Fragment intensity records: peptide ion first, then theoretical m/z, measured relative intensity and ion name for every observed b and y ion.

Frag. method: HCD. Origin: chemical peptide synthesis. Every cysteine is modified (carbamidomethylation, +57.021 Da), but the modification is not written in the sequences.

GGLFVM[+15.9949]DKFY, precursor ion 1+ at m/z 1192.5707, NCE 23
375.20 (4) "b4"
457.24 (9) "y3"
474.27 (9) "b5"
572.27 (7) "y4"
621.31 (13) "b6"
719.31 (21) "y5"
736.33 (22) "b7"
818.38 (11) "y6"
864.43 (47) "b8"
965.44 (7) "y7"
1011.50 (100) "b9"
1078.53 (3) "y8"

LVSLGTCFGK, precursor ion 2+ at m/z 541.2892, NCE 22
204.13 (2) "y2"
213.16 (58) "b2"
300.19 (11) "b3"
351.20 (1) "y3"
413.28 (3) "b4"
435.21 (9) "y8++"
470.30 (1) "b5"
484.75 (3) "y9++"
511.23 (2) "y4"
612.28 (5) "y5"
669.30 (31) "y6"
782.39 (9) "y7"
869.42 (100) "y8"
968.49 (4) "y9"

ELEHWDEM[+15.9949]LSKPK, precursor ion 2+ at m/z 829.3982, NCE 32
147.11 (8) "y1"
243.13 (6) "b2"
244.17 (100) "y2"
372.26 (11) "y3"
459.29 (8) "y4"
482.24 (2) "y8++"
509.24 (19) "b4"
543.71 (2) "b8++"
572.38 (3) "y5"
643.81 (27) "y10++"
695.31 (11) "b5"
708.33 (7) "y11++"
719.41 (3) "y6"
756.35 (2) "b12++"
764.88 (3) "y12++"
810.34 (12) "b6"
848.45 (7) "y7"
939.38 (11) "b7"
963.48 (13) "y8"
1086.42 (8) "b8"
1149.56 (19) "y9"
1199.50 (8) "b9"
1414.63 (8) "b11"
1415.66 (6) "y11"